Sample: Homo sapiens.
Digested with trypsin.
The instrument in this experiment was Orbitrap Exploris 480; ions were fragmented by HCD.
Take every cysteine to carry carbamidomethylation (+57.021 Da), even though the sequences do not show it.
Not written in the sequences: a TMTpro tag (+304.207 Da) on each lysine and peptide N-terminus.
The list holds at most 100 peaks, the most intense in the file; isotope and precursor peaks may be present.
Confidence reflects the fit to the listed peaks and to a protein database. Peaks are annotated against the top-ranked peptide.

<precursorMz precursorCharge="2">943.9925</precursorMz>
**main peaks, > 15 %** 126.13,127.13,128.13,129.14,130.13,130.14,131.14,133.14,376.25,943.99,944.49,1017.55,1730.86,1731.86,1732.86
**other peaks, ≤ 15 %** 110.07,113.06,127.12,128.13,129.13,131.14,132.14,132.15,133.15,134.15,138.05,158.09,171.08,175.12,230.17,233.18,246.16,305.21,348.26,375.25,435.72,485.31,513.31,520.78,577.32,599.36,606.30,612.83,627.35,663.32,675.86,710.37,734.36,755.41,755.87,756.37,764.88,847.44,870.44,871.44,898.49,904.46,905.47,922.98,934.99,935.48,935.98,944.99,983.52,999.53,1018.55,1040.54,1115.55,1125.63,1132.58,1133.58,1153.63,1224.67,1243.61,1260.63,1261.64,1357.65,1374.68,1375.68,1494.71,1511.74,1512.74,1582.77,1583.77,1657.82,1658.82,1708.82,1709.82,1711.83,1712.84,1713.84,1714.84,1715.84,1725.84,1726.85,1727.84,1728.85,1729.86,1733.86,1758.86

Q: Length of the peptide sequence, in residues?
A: 15 residues in total.

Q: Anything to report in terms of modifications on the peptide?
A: No reportable modification.

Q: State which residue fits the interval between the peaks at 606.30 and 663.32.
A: The gap amounts to 57.02; the matching residue is glycine (G) at residue mass 57.02.

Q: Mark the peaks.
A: 110.07: imm. H | 126.13: reporter | 127.12: reporter | 127.13: reporter | 128.13: reporter | 128.13: reporter | 129.13: reporter | 129.14: reporter | 130.13: reporter | 130.14: reporter | 131.14: reporter | 131.14: reporter | 132.14: reporter | 132.15: reporter | 133.14: reporter | 133.15: reporter | 134.15: reporter | 158.09: y(1)-NH3 | 175.12: y(1) | 246.16: y(2) | 305.21: intact tag | 348.26: a(1) | 376.25: b(1) | 485.31: a(2) | 513.31: b(2) | 520.78: b(7) 2+ | 577.32: b(8) 2+ | 599.36: a(3) | 606.30: y(5) | 612.83: b(9) 2+ | 627.35: b(3) | 663.32: y(6) | 675.86: b(11)-H2O 2+ | 734.36: y(7) | 755.41: b(4) | 755.87: b(12)-H2O 2+ | 756.37: y(14) 2+ | 764.88: b(12) 2+ | 847.44: y(8) | 870.44: b(5) | 871.44: b(5) 13C | 904.46: y(9) | 905.47: y(9) 13C | 934.99: prec-H2O 2+ | 935.48: prec-NH3 2+ | 935.98: prec-NH3 2+ 13C | 943.99: prec 2+ | 944.49: prec 2+ 13C | 944.99: prec 2+ 13C2 | 983.52: b(6) | 999.53: y(10)-H2O | 1017.55: y(10) | 1018.55: y(10) 13C | 1040.54: b(7) | 1115.55: y(11)-NH3 | 1125.63: a(8) | 1132.58: y(11) | 1133.58: y(11) 13C | 1153.63: b(8) | 1224.67: b(9) | 1243.61: y(12)-NH3 | 1260.63: y(12) | 1261.64: y(12) 13C | 1357.65: y(13)-NH3 | 1374.68: y(13) | 1375.68: y(13) 13C | 1494.71: y(14)-NH3 | 1511.74: y(14) | 1512.74: y(14) 13C

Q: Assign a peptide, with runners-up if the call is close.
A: AHNQDLGLAGSCLAR, almost certain, 99%